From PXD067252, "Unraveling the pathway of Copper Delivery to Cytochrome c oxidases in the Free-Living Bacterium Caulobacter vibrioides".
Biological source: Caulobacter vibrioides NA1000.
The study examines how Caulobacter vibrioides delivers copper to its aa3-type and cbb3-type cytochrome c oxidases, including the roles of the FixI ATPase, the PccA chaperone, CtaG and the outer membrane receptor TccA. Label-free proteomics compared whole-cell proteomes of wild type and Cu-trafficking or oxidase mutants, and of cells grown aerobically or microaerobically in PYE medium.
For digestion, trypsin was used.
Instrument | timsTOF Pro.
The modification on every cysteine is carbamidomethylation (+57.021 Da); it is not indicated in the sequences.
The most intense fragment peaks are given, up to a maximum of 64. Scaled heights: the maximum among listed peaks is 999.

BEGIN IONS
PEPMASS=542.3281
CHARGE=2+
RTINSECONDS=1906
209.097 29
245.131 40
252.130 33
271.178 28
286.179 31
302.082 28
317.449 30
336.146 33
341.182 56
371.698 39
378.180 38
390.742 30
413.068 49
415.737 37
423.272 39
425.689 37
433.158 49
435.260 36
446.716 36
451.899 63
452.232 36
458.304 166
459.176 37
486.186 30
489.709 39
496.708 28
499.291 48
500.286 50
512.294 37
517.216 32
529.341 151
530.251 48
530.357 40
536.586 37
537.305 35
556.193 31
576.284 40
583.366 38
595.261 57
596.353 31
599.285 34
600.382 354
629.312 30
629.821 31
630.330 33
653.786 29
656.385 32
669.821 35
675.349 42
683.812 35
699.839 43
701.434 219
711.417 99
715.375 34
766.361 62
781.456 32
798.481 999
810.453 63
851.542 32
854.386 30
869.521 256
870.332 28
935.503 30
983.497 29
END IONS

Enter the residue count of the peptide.
Residues: 11.

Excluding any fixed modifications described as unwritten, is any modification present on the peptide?
Negative.

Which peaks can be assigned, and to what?
m/z 271.18: y2-NH3
m/z 286.18: b3
m/z 341.18: internal-APTA
m/z 390.74: y8-H2O^2+
m/z 435.26: y9^2+
m/z 458.30: y4
m/z 529.34: y5
m/z 537.31: b6-H2O
m/z 583.37: y6-NH3
m/z 600.38: y6
m/z 701.43: y7
m/z 781.46: y8-NH3
m/z 798.48: y8
m/z 869.52: y9

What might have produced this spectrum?
TLAPTAAAVIR [near certain, 99%]